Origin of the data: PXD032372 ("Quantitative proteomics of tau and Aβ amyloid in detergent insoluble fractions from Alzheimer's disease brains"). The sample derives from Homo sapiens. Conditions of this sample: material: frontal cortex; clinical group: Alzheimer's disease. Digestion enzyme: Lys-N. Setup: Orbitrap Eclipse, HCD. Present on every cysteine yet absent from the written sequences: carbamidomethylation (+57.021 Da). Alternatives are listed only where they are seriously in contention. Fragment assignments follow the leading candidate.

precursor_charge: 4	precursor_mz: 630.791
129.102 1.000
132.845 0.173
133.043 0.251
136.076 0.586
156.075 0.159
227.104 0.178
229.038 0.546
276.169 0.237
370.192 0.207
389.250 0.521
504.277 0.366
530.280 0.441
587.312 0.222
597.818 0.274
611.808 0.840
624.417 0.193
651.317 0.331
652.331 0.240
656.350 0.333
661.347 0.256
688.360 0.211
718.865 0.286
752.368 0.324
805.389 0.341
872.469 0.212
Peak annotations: 276.169 is y2 +RT, 389.250 is y3 +I, 504.277 is y4 +D, 651.317 is y5 +M[Oxidation], 752.368 is y6 +T, 530.280 is b9(2+), 611.808 is b10(2+) +Y, 661.347 is b11(2+) +V, 718.865 is b12(2+) +D, 587.312 is y5-CH4SO, 688.360 is y6-CH4SO, 133.043 is imm. C(cam), 136.076 is imm. Y
Matches: {"KCSVIRDSLYVDGDCTM[Oxidation]DIRT": "90%"}
Modifications: oxidation on M17
Molecular formula: C102H170N30O38S3
Theoretical neutral mass: 2519.1454 Da
Share of listed intensity explained: 56%
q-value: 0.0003
Protein match: Profilin-2 (PFN2, P35080)
Residues: 70-90
Order taken from the database: K1-L9, G13-C15, R20-T21